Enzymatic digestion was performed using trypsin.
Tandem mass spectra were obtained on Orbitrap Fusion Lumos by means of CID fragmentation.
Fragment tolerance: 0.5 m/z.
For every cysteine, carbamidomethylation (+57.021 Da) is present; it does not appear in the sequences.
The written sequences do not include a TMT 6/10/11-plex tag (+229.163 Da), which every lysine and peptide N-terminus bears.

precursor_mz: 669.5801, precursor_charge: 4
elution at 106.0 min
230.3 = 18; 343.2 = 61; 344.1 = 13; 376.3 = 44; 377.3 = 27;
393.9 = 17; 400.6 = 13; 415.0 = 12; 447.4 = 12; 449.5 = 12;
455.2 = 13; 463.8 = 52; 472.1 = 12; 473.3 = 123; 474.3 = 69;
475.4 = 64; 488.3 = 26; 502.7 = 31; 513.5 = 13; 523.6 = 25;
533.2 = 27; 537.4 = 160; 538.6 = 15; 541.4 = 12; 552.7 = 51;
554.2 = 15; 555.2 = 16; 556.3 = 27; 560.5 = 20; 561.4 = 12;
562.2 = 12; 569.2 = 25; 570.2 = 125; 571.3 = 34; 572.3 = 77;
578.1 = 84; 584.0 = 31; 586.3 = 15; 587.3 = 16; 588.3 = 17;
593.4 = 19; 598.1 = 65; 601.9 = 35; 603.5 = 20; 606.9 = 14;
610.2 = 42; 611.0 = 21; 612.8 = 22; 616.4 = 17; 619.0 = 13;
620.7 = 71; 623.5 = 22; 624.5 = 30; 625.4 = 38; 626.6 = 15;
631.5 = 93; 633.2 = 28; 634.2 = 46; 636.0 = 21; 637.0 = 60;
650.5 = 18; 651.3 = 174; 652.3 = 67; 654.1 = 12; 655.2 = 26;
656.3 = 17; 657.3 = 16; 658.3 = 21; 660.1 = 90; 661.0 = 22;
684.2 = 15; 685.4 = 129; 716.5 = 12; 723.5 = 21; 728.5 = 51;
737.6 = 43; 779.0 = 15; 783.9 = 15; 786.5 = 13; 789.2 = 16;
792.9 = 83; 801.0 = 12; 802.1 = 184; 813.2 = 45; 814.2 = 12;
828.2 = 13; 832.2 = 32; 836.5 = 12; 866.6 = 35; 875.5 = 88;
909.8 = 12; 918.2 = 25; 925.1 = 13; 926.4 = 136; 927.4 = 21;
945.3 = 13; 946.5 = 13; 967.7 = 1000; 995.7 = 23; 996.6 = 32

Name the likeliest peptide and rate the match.
DFS(ph)PGLFEDPSVAFATPDPK (confidence 0.99)

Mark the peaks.
802.1 [y(13)++] | 537.4 [b(7)++] | 926.4 [b(6)] | 685.4 [y(4)] | 570.2 [y(3)-H2O] | 473.3 [y(2)] | 631.5 [y(10)++] | 875.5 [y(14)++] | 792.9 [y(13)-H2O++] | 813.2 [b(5)] | 376.3 [y(1)] | 737.6 [y(12)++] | 571.3 [y(3)-H2O isotope] | 658.3 [b(4)-H3PO4] | 927.4 [b(6) isotope] | 814.2 [b(5) isotope]

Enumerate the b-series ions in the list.
b5, b6 and b7.